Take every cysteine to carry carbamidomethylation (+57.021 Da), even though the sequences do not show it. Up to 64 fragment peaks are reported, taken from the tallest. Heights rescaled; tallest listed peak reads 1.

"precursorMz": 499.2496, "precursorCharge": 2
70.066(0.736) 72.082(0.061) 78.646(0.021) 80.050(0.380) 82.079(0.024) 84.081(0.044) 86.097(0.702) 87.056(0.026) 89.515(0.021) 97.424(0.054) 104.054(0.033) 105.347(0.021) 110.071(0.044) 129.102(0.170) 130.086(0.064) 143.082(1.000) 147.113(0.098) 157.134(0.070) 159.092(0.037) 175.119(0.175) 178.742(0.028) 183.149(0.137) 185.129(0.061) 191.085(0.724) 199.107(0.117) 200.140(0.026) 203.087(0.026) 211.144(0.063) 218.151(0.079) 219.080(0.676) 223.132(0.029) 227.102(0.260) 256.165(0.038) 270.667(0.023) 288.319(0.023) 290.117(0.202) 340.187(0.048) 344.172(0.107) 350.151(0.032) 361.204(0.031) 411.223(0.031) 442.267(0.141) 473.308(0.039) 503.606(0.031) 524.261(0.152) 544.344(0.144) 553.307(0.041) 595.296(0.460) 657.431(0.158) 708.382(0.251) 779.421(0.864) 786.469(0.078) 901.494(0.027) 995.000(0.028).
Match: SMALAYWR 99%
Precursor mass error: -0.5 ppm; Explained intensity: 51%; Protein match: Phosphoglycerate kinase (pgk, A0A060HG26); Species: Nitrososphaera viennensis; Observed mass: 996.485 Da; Stretches of unproven order: S1-M2, Y6-W7
Fragment matches: 779.421 -> y6, 191.085 -> a2, 86.097 -> imm(L/I), 219.080 -> b2, 595.296 -> y4, 708.382 -> y5, 290.117 -> b3, 175.119 -> y1, 524.261 -> y3, 344.172 -> y2-NH3, 157.134 -> internal-AL-CO, 185.129 -> internal-AL, 256.165 -> internal-ALA, 159.092 -> imm(W), 104.054 -> imm(M), 350.151 -> internal-YW, 203.087 -> internal-MA

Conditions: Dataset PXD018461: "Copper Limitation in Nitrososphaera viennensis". The material is from Nitrososphaera viennensis EN76. Sample conditions: strain: EN76; material: cells; treatment: copper limitation (TETA chelator); time: 13 days; extract: TRIzol protein extract. The proteins were cleaved with trypsin. Source instrument: Q Exactive Plus. Peaks come from MaxQuant's processed lists, in which most multiply charged fragments are given as 1+.